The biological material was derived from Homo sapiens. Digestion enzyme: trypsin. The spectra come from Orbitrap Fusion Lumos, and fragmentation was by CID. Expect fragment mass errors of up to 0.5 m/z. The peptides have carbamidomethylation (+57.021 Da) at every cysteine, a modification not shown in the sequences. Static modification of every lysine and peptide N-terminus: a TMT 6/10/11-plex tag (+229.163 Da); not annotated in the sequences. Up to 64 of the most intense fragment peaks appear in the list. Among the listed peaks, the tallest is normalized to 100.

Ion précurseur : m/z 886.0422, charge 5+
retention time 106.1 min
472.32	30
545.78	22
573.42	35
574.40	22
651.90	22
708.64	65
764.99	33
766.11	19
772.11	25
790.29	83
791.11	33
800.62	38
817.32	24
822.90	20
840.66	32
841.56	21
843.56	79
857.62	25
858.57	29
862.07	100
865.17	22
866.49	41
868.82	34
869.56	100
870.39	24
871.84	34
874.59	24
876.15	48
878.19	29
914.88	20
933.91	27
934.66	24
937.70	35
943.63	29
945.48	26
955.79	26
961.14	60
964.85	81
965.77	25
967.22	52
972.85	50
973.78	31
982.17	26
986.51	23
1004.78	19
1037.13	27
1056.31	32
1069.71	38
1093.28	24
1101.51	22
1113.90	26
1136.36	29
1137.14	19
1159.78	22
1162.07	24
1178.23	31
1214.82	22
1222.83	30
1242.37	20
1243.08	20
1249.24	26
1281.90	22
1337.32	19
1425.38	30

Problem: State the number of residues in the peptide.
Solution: Length: 33 residues.

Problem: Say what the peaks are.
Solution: b2 472.32 | y5 573.42 | y9(2+) 651.90 | y10(2+) 708.64 | y11(2+) 764.99 | b10(2+) 790.29 | y12(2+) 800.62 | b11(2+) 840.66 | y8 945.48 | y16(2+) 1037.13 | y17(2+) 1101.51 | b18(2+) or b27(3+) 1242.37

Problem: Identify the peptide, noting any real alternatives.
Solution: ELPPPSEEIKTGEDEDEEDNDALLKENESPDVR, 99%